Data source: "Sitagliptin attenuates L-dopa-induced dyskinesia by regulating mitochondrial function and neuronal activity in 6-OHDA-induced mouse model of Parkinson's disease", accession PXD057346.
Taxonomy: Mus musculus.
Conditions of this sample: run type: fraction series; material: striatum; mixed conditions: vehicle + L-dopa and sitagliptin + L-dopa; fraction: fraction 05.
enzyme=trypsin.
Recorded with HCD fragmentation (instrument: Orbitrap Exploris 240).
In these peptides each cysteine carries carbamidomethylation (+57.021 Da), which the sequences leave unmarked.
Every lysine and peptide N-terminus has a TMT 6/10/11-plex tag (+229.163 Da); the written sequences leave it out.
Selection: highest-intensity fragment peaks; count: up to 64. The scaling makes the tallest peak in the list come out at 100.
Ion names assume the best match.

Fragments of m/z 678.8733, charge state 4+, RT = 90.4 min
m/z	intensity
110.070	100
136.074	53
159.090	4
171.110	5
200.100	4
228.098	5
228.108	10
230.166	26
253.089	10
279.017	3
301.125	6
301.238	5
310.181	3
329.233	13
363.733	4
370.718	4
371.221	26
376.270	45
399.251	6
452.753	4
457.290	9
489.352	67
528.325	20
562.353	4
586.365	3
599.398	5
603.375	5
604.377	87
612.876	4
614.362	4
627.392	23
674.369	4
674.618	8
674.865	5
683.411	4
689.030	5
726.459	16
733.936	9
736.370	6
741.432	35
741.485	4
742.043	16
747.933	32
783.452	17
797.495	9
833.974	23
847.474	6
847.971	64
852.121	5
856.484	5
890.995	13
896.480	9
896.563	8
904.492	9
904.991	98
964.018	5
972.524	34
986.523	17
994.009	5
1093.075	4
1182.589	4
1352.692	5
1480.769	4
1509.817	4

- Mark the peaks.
  110.070	Imm-H
136.074	Imm-Y
171.110	AV internal
200.100	QA internal
230.166	whole tag
253.089	HD internal
301.125	YH internal
301.238	a1+
329.233	b1+
371.221	y4++
376.270	y1+
452.753	y5++
457.290	b2+
489.352	y2+
528.325	b3+
562.353	b9++
586.365	y3-H2O+
599.398	a4+
604.377	y3+
627.392	b4+
674.369	p-H2O++++
674.618	p-NH3++++
674.865	p-NH3++++ isotope
683.411	b11++
726.459	b5+
741.432	y4+
742.043	b18+++
747.933	b12++
783.452	b13++
797.495	b6+
847.971	b14++
896.480	b15-NH3++
896.563	b7+
904.492	y5+
904.991	b15++
986.523	b16++
994.009	y15++
1093.075	y17++

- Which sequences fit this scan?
  VQAVVAVARELEAENYHDIK
Confidence in the match: confident, 99%